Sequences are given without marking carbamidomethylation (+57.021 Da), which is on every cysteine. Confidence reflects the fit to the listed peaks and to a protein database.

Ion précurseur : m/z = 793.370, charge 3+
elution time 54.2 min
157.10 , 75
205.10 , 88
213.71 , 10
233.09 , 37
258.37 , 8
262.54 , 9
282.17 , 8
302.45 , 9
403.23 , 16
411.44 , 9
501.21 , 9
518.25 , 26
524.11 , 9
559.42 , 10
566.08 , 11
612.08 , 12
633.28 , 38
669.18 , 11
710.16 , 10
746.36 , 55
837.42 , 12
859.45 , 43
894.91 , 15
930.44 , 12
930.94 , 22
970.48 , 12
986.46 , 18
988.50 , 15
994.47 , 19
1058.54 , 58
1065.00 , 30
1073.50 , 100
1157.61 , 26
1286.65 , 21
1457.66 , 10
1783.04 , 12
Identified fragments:
ion	m/z
y(3)+ +EVR	403.23
y(4)+ +D	518.25
y(5)+ +D	633.28
y(6)+ +I	746.36
y(7)+ +I	859.45
y(9)+ +AQ	1058.54
y(10)+ +V	1157.61
y(11)+ +E	1286.65
y(15)++	894.91
y(16)++ +A	930.44
y(17)++ +Q	994.47
y(19)++ +GT	1073.50
b(2)+ +TM	233.09
y(8)-NH3+	970.48
y(19)-NH3++	1065.00
b(5)-H2O+	501.21
a(2)+	205.10
y(16)++ isotope	930.94
Best match: TMGTQADYSHEVAQIIDDEVR (prob. 99%)
PTMs: none
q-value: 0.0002
Residues the ladder does not order: T1-M2, G3-T4, D7-H10, A13-Q14, E19-R21

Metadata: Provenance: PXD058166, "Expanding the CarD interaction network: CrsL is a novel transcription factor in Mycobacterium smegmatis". Organism of origin: Mycolicibacterium smegmatis. Sample details: material: cells; genotype: CarD-FLAG; treatment: anhydrotetracycline induction; dose: 1 ng/mL anhydrotetracycline; time: stationary phase (24 h); medium: Middlebrook 7H9 with 0.2% glycerol and 0.05% Tween 80; extract: anti-FLAG immunoprecipitation eluate. Digestion enzyme: trypsin. Recorded with HCD fragmentation (instrument: Orbitrap Fusion Lumos).